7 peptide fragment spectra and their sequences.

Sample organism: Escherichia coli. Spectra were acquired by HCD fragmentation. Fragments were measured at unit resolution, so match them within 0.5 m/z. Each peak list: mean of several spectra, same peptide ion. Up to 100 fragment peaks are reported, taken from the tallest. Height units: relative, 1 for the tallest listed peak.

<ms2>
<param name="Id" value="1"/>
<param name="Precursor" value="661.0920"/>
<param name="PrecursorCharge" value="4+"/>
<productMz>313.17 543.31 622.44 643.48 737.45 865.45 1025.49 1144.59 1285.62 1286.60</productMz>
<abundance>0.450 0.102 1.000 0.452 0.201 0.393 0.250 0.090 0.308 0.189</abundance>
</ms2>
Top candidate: AAETLVQQGFVVLPYC(cam)GADPVL(+6)C(cam)K
Estimated confidence: highly likely, 90%
Fragment annotation:
* 737.45 = y6
* 865.45 = y8
* 1025.49 = y9
* 1285.62 = y11
* 643.48 = y11^2+
* 1144.59 = b11
* 622.44 = y5 or b12^2+
* 1286.60 = y11 isotope

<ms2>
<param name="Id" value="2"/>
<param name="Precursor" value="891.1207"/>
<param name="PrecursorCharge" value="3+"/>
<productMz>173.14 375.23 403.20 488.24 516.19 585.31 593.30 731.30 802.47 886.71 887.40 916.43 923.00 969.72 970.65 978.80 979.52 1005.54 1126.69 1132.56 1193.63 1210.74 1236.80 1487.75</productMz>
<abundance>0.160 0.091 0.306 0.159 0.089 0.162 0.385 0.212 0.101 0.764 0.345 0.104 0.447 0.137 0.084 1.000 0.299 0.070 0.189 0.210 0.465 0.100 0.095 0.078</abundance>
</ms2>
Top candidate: LSDSITVIAGLNDQLQSWHGTPYR
Estimated confidence: highly likely, 90%
Fragment annotation:
* 593.30 = y5
* 916.43 = y7
* 1487.75 = y12
* 886.71 = y15^2+
* 978.80 = y17^2+
* 403.20 = b4
* 516.19 = b5
* 585.31 = y15-H2O^3+
* 969.72 = y17-H2O^2+
* 173.14 = a2
* 375.23 = a4
* 488.24 = a5

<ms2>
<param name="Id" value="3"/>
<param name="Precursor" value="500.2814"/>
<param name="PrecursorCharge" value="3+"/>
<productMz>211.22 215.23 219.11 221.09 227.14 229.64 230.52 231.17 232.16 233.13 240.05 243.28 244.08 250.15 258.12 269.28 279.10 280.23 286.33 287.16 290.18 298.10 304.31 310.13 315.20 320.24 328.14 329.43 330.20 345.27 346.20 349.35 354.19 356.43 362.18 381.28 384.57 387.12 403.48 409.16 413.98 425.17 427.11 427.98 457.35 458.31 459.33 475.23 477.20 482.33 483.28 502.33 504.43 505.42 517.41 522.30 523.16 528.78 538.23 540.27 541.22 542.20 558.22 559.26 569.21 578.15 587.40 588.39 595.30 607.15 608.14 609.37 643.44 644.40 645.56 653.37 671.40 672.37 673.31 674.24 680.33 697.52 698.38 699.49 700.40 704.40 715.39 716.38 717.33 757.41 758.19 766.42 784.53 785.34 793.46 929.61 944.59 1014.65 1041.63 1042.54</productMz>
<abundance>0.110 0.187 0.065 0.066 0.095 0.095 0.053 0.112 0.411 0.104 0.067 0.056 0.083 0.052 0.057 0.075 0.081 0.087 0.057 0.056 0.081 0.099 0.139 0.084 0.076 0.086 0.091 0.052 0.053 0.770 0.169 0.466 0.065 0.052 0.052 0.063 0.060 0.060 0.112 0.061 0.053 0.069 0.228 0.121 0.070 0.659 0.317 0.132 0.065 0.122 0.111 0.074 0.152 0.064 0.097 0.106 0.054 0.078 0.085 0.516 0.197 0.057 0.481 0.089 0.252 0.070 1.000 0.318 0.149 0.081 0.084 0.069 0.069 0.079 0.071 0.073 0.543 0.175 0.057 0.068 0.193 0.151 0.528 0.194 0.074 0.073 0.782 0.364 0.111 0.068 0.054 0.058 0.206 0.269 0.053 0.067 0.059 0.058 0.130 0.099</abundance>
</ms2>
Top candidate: IPVTEMIQEIIGR
Estimated confidence: almost certain, 99%
Fragment annotation:
* 232.16 = y2
* 345.27 = y3
* 458.31 = y4
* 229.64 = y4^2+
* 587.40 = y5
* 715.39 = y6
* 595.30 = y10^2+
* 211.22 = b2
* 310.13 = b3
* 540.27 = b5
* 671.40 = b6
* 784.53 = b7
* 1041.63 = b9
* 522.30 = b5-H2O
* 653.37 = b6-H2O
* 766.42 = b7-H2O
* 541.22 = b5 isotope
* 588.39 = y5 isotope
* 672.37 = b6 isotope
* 716.38 = y6 isotope
* 1042.54 = b9 isotope

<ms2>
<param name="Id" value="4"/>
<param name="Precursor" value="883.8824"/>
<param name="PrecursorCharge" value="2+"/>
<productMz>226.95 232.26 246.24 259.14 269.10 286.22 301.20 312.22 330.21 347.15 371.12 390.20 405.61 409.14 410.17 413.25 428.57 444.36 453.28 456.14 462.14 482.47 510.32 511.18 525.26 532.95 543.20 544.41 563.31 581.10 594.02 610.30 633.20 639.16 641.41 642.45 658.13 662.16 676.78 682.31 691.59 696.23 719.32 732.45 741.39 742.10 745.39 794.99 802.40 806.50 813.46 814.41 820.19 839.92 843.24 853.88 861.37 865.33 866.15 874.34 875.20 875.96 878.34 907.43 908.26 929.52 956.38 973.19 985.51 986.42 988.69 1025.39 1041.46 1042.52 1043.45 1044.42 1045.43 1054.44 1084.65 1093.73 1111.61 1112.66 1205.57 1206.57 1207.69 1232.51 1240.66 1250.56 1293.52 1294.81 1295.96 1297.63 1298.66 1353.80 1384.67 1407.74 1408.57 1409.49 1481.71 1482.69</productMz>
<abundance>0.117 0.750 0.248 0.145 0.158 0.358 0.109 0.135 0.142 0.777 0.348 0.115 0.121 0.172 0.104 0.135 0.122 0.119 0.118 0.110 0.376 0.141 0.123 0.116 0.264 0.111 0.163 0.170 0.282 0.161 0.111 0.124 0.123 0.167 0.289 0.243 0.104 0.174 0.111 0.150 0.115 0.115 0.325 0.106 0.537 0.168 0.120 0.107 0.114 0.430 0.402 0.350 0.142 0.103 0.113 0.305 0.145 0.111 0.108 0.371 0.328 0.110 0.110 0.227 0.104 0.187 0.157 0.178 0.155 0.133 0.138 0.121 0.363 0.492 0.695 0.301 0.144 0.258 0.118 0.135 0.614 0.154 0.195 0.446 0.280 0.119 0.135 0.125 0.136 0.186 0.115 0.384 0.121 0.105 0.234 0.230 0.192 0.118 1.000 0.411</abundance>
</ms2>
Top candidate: NGNPSGEGFTSGVTN(deam)N(deam)GR
Estimated confidence: almost certain, 99%
Fragment annotation:
* 232.26 = y2
* 347.15 = y3
* 462.14 = y4
* 563.31 = y5
* 719.32 = y7
* 806.50 = y8
* 907.43 = y9
* 1054.44 = y10
* 1111.61 = y11
* 1240.66 = y12
* 1297.63 = y13
* 1384.67 = y14
* 1481.71 = y15
* 741.39 = y15^2+
* 286.22 = b3
* 330.21 = y3-NH3
* 269.10 = b3-NH3
* 453.28 = b5-NH3
* 510.32 = b6-NH3
* 639.16 = b7-NH3
* 696.23 = b8-NH3
* 908.26 = y9 isotope
* 1112.66 = y11 isotope
* 1298.66 = y13 isotope
* 1482.69 = y15 isotope

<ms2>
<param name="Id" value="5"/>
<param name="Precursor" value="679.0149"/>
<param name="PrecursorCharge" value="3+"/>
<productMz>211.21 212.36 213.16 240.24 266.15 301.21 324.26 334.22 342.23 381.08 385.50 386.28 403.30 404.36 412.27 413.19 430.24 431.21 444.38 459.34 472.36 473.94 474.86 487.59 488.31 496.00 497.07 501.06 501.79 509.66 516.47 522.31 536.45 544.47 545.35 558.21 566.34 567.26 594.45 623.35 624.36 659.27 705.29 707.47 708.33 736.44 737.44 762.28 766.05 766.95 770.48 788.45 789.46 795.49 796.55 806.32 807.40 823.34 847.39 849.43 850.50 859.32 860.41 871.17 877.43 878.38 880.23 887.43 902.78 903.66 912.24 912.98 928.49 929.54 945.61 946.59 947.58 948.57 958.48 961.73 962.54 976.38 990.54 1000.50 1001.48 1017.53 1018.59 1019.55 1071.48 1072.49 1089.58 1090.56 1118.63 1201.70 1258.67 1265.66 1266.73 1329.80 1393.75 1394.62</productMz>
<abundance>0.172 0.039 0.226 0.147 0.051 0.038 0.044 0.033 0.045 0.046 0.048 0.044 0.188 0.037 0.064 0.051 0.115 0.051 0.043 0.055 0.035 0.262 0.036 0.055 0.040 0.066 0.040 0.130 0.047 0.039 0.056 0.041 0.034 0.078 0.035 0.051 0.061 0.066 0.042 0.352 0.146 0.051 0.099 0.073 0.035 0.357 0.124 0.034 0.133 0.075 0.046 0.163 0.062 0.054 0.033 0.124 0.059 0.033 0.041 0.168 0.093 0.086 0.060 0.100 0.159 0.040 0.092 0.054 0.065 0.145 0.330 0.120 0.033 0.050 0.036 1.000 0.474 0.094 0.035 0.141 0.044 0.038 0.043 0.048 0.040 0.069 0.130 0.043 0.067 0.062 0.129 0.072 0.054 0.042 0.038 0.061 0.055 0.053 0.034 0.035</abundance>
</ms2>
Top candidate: LVEYHQM(ox)TAPL(+6)IGYYSK
Estimated confidence: almost certain, 98%
Fragment annotation:
* 849.43 = y7
* 946.59 = y8
* 473.94 = y8^2+
* 1017.53 = y9
* 1118.63 = y10
* 1265.66 = y11
* 1393.75 = y12
* 766.05 = y13^2+
* 912.24 = y15^2+
* 961.73 = y16^2+
* 213.16 = b2
* 342.23 = b3
* 770.48 = b6
* 1018.59 = b8
* 1089.58 = b9
* 324.26 = b3-H2O
* 850.50 = y7 isotope
* 947.58 = y8 isotope
* 1019.55 = b8 isotope
* 1090.56 = b9 isotope
* 1266.73 = y11 isotope
* 1394.62 = y12 isotope

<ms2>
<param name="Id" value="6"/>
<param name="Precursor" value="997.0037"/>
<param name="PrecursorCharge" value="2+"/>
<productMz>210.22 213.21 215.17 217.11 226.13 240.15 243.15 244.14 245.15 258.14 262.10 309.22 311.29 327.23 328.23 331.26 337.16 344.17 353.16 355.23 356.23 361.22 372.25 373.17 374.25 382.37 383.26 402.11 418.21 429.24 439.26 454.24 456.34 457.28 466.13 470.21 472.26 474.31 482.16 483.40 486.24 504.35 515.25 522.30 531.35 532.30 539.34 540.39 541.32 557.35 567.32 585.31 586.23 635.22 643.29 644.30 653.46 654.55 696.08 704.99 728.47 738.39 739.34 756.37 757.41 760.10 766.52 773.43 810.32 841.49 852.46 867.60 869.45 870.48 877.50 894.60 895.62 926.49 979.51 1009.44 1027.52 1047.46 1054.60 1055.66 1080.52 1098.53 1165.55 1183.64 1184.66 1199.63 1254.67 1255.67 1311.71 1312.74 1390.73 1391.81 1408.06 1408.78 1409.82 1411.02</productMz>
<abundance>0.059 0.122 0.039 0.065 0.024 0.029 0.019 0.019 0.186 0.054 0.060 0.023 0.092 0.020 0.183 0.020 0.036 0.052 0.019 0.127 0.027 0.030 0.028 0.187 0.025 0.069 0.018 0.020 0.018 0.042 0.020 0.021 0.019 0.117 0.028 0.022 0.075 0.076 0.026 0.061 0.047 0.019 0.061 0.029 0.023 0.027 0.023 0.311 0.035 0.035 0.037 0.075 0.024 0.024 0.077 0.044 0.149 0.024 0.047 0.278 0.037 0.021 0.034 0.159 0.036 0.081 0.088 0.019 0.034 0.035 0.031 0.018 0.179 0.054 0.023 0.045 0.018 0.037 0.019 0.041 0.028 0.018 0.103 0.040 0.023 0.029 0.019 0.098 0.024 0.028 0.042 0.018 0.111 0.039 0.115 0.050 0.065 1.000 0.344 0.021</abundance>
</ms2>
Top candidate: IVDEQPGAEC(cam)QL(+6)IGTATGK
Estimated confidence: almost certain, 98%
Fragment annotation:
* 766.52 = y8
* 894.60 = y9
* 1054.60 = y10
* 1183.64 = y11
* 1254.67 = y12
* 1311.71 = y13
* 1408.78 = y14
* 704.99 = y14^2+
* 213.21 = b2
* 328.23 = b3
* 457.28 = b4
* 585.31 = b5
* 739.34 = b7
* 877.50 = y9-NH3
* 1390.73 = y14-H2O
* 760.10 = y15-H2O^2+
* 439.26 = b4-H2O
* 567.32 = b5-H2O
* 429.24 = a4
* 557.35 = a5
* 586.23 = b5 isotope
* 895.62 = y9 isotope
* 1055.66 = y10 isotope
* 1184.66 = y11 isotope
* 1255.67 = y12 isotope
* 1312.74 = y13 isotope
* 1409.82 = y14 isotope

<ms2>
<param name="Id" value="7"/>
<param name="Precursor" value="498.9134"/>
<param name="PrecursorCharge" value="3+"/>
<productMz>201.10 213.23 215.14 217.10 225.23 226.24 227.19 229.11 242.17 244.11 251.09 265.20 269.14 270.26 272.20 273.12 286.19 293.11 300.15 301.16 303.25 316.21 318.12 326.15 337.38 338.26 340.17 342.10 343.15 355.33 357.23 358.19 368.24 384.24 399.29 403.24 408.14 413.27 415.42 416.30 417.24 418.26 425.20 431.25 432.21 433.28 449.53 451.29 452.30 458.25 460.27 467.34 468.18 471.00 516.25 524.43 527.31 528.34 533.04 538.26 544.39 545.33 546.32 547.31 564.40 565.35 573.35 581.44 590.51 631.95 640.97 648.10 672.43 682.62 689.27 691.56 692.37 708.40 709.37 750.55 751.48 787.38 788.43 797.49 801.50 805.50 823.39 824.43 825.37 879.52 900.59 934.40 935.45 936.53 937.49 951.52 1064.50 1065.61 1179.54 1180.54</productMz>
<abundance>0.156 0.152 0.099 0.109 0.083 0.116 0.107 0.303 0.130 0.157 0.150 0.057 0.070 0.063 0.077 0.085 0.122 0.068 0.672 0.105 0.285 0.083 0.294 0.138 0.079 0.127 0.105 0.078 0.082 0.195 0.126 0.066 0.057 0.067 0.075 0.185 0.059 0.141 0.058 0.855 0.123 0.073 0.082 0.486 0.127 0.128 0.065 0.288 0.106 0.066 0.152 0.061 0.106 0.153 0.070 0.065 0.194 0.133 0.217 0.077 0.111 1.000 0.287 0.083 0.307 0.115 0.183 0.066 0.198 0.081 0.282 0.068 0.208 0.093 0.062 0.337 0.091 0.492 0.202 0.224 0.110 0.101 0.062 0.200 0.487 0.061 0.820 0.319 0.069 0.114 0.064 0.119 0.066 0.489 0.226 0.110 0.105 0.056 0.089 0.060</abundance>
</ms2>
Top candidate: IN(deam)AMLQDYELQR
Estimated confidence: almost certain, 99%
Fragment annotation:
* 303.25 = y2
* 416.30 = y3
* 545.33 = y4
* 708.40 = y5
* 823.39 = y6
* 951.52 = y7
* 1064.50 = y8
* 533.04 = y8^2+
* 691.56 = y11^2+
* 229.11 = b2
* 300.15 = b3
* 431.25 = b4
* 544.39 = b5
* 672.43 = b6
* 787.38 = b7
* 286.19 = y2-NH3
* 399.29 = y3-NH3
* 805.50 = y6-H2O
* 201.10 = a2
* 272.20 = a3
* 403.24 = a4 or y6-H2O^2+
* 527.31 = b5-NH3 or y4-H2O
* 417.24 = y3 isotope
* 432.21 = b4 isotope
* 546.32 = y4 isotope
* 709.37 = y5 isotope
* 788.43 = b7 isotope
* 824.43 = y6 isotope
* 1065.61 = y8 isotope